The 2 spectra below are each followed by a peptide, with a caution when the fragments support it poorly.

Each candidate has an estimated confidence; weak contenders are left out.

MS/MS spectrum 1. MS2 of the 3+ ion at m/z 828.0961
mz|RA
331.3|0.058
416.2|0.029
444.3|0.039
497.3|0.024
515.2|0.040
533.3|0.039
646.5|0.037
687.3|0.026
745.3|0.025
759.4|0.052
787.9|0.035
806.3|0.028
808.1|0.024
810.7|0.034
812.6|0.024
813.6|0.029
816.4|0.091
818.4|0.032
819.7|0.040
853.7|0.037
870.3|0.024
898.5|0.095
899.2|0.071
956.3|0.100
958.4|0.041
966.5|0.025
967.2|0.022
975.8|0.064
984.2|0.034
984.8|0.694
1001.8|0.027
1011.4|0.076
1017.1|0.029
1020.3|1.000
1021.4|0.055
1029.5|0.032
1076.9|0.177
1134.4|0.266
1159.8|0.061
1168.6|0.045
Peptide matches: not identified
Measured neutral mass: 2481.266 Da

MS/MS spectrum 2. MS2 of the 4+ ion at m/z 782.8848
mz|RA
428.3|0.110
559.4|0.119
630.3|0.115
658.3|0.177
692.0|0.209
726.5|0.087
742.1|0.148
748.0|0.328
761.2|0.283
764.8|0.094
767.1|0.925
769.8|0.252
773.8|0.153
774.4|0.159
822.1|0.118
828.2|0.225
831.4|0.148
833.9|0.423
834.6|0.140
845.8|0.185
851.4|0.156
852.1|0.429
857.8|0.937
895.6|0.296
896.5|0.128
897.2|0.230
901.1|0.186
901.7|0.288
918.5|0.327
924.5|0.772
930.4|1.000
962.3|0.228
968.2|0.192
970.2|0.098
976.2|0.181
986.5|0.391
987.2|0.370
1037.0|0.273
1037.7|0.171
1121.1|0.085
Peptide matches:
1. GGILSMANSGPATN(deam)GSQFFITHTATPHLDGK: 0.60
2. GGILSMANSGPATNGSQ(deam)FFITHTATPHLDGK: 0.15
Same sequence; the site is what is uncertain.
Measured neutral mass: 3127.510 Da
Matched peaks (best match):
* 986.5 = y18 2+
* 658.3 = y18 3+
* 1037.0 = y19 2+
* 692.0 = y19 3+
* 1121.1 = y21 2+
* 748.0 = y21 3+
* 833.9 = y24 3+
* 857.8 = y25 3+
* 930.4 = y27 3+
* 428.3 = b5
* 559.4 = b6
* 630.3 = b7
* 831.4 = b9
* 767.1 = y22 3+ or y7

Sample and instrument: Organisms in this study: Bathymodiolus thermophilus and Bathymodiolus azoricus. Digestion protease: trypsin. Fragments were measured at unit resolution, so match them within 0.5 m/z.